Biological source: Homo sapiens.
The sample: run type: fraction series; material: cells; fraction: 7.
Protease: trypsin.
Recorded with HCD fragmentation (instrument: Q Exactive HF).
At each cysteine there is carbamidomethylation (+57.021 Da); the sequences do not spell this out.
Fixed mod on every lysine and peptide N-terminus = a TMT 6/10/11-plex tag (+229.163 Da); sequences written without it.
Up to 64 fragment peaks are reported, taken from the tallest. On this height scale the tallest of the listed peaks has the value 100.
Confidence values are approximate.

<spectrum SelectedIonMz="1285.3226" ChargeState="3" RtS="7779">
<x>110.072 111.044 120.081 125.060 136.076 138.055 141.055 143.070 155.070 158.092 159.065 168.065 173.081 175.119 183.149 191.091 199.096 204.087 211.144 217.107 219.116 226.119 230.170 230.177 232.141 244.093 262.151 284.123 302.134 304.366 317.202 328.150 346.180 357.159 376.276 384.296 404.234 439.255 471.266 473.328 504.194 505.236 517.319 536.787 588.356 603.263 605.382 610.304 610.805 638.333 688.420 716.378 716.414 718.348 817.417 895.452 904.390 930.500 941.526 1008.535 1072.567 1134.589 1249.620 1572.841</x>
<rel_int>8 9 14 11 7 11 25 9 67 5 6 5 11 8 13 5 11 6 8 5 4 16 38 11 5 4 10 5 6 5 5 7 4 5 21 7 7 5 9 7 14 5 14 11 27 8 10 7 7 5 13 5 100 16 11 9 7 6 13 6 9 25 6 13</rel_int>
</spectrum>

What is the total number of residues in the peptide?
33 residues in total.

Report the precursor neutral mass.
3852.946 Da = 3 × (m/z − 1.00728).

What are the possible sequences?
SSLAQPQMM[+15.9949]VVSDVADMFVPLLDGFLVNVNESR, probability 95%

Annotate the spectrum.
175.119 = y1 +R, 262.151 = y2 +S, 505.236 = y4 +NE, 718.348 = y6 +NV, 817.417 = y7 +V, 930.500 = y8 +L, 1134.589 = y10 +GF, 1249.620 = y11 +D, 1572.841 = y14 +PLL, 317.202 = b1 +S, 404.234 = b2 +S, 517.319 = b3 +L, 588.356 = b4 +A, 716.414 = b5 +Q, 941.526 = b7 +PQ, 1072.567 = b8 +M, 158.092 = y1-NH3, 688.420 = a5, 284.123 = internal VSD-H2O, 302.134 = internal VSD, 346.180 = internal M[+15.9949]VV, 357.159 = internal PQM, 439.255 = internal PLLD, 504.194 = internal PQMM[+15.9949], 603.263 = internal PQMM[+15.9949]V, 120.081 = imm F, 230.170 = intact tag

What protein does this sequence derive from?
Protein transport protein Sec24C (SEC24C, P53992), residues 563 to 595.